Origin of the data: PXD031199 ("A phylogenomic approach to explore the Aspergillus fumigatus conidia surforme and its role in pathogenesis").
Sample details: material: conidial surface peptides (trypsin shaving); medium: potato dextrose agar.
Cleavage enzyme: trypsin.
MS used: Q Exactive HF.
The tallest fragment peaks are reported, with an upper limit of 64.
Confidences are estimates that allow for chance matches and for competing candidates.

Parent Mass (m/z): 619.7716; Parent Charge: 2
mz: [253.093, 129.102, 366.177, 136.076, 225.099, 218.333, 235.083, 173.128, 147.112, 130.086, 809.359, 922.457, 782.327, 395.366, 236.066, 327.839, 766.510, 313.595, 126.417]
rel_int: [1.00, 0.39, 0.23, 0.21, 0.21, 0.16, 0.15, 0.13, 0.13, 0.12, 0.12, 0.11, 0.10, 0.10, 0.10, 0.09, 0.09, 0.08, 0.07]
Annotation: 129.102 -> y(1)-H2O, 130.086 -> y(1)-NH3, 136.076 -> immonium Y, 147.112 -> y(1), 225.099 -> a(2), 235.083 -> b(2)-H2O, 253.093 -> b(2), 366.177 -> b(3), 782.327 -> b(7), 922.457 -> y(8)-CH4SO
Hits:
- DHLTGEEYM[Oxidation]K - 0.90
Mods: oxidation on M9
Calculated mass: 1237.5285 Da
Error: +0.1 ppm
Backbone bonds with an ion: 4 of 9
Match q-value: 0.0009
Neutral mass: 1237.529 Da
Order not fixed by the main ion series: D1-H2, T4-E7, Y8-M9